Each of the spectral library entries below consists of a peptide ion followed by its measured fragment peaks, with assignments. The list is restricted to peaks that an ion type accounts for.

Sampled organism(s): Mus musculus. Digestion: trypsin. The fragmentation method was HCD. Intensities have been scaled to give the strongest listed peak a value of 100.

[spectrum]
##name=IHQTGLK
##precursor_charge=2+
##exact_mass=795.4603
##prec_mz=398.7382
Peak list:
110.072, 28 <imm(H)>
129.102, 30 <y1-H2O>
130.086, 21 <y1-NH3>
147.113, 28 <y1>
223.155, 14 <a2>
230.114, 2 <internal-QT>
251.150, 32 <b2>
260.197, 2 <y2>
266.125, 8 <internal-HQ>
269.125, 1 <internal-QTG-H2O>
287.135, 2 <internal-QTG>
317.218, 5 <y3>
333.190, 3 <y6-H2O++>
342.196, 100 <y6++>
379.209, 6 <b3>
389.732, 2 <precursor-H2O++>
390.224, 2 <precursor-NH3++>
418.266, 12 <y4>
424.194, 4 <internal-HQTG>
509.283, 5 <a5>
519.267, 3 <b5-H2O>
520.252, 1 <b5-NH3>
528.314, 13 <y5-H2O>
529.298, 20 <y5-NH3>
537.278, 17 <b5>
546.325, 31 <y5>
622.369, 2 <a6>
632.351, 1 <b6-H2O>
650.362, 4 <b6>
665.372, 2 <y6-H2O>
683.384, 22 <y6>
Confidence in the match: 0.99

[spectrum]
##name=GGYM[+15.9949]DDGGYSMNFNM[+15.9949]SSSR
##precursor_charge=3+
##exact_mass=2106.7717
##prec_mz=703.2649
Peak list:
104.053, 44 <imm(M)>
120.081, 52 <imm(F)>
136.076, 100 <imm(Y)>
175.119, 19 <y1>
191.085, 10 <internal-SM-CO>
219.080, 8 <internal-SM>
246.091, 7 <internal-MN>
262.086, 6 <internal-NM[+15.9949]>
262.152, 8 <y2>
278.114, 20 <b3>
349.183, 11 <y3>
422.684, 6 <y7++>
425.149, 10 <b4>
436.215, 38 <y4>
519.253, 13 <y5-CH4SO>
583.252, 26 <y5>
633.296, 34 <y6-CH4SO>
637.191, 7 <b6-H2O>
655.204, 9 <b6>
680.268, 6 <y6-NH3>
697.295, 47 <y6>
751.236, 10 <b8-H2O>
769.247, 12 <b8>
780.365, 29 <y7-CH4SO>
844.363, 36 <y7>
894.408, 37 <y8-CH4SO>
914.299, 11 <b9-H2O>
932.310, 10 <b9>
941.381, 15 <y8-NH3>
958.407, 32 <y8>
1001.331, 8 <b10-H2O>
1019.342, 7 <b10>
1025.448, 8 <y9-CH4SO>
1089.445, 7 <y9>
Confidence in the match: 0.99

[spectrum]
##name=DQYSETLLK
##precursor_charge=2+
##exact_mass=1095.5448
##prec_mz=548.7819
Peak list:
101.072, 6 <imm(Q)>
102.055, 7 <imm(E)>
129.103, 28 <y1-H2O>
130.087, 12 <y1-NH3>
136.076, 28 <imm(Y)>
147.113, 29 <y1>
199.072, 7 <internal-SE-H2O>
213.087, 6 <internal-ET-H2O>
215.139, 6 <internal-TL>
216.098, 13 <a2>
217.082, 7 <internal-SE>
226.083, 22 <b2-H2O>
227.066, 36 <b2-NH3>
231.098, 13 <internal-ET>
244.093, 76 <b2>
260.197, 24 <y2>
300.119, 9 <internal-SET-H2O>
318.130, 10 <internal-SET>
373.281, 15 <y3>
431.214, 9 <internal-SETL>
474.329, 17 <y4>
603.372, 13 <y5>
690.404, 63 <y6>
853.468, 100 <y7>
964.499, 8 <y8-NH3>
Confidence in the match: 0.99

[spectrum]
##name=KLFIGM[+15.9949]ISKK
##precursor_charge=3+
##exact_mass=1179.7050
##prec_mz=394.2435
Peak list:
120.081, 94 <imm(F)>
129.103, 100 <y1-H2O>
130.087, 17 <y1-NH3>
147.113, 29 <y1>
225.160, 4 <b2-NH3>
229.163, 5 <y4-H2O++>
362.239, 23 <y3>
372.229, 4 <b3-NH3>
388.567, 14 <precursor-NH3+++>
389.255, 12 <b3>
475.324, 16 <y4>
542.335, 5 <b5-NH3>
559.361, 16 <b5>
615.384, 20 <y6-CH4SO>
679.381, 24 <y6>
728.469, 6 <y7-CH4SO>
792.467, 7 <y7>
Confidence in the match: 0.99

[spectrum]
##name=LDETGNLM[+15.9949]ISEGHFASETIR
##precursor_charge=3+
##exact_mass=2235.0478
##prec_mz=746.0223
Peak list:
102.056, 11 <imm(E)>
110.072, 9 <imm(H)>
175.119, 24 <y1>
201.123, 58 <a2>
229.118, 100 <b2>
245.077, 23 <internal-DE>
261.127, 10 <internal-LM[+15.9949]>
273.119, 9 <internal-TGN>
285.156, 9 <internal-GNL>
346.124, 13 <internal-DET>
358.161, 20 <b3>
389.251, 15 <y3>
605.326, 27 <y5>
617.297, 36 <y11++>
673.839, 31 <y12++>
676.363, 40 <y6>
771.900, 16 <y14-CH4SO++>
803.899, 25 <y14++>
806.400, 18 <y7-NH3>
823.431, 50 <y7>
857.432, 21 <y16-CH4SO++>
860.920, 9 <y15++>
861.421, 11 <y15++ M+1>
889.431, 30 <y16++>
907.956, 17 <y17-CH4SO++>
939.954, 17 <y17++>
940.456, 22 <y17++ M+1>
960.490, 18 <y8>
1004.476, 9 <y18++>
1017.512, 37 <y9>
1146.554, 18 <y10>
1233.586, 63 <y11>
1346.670, 27 <y12>
1429.706, 9 <y13-CH4SO>
Confidence in the match: 0.99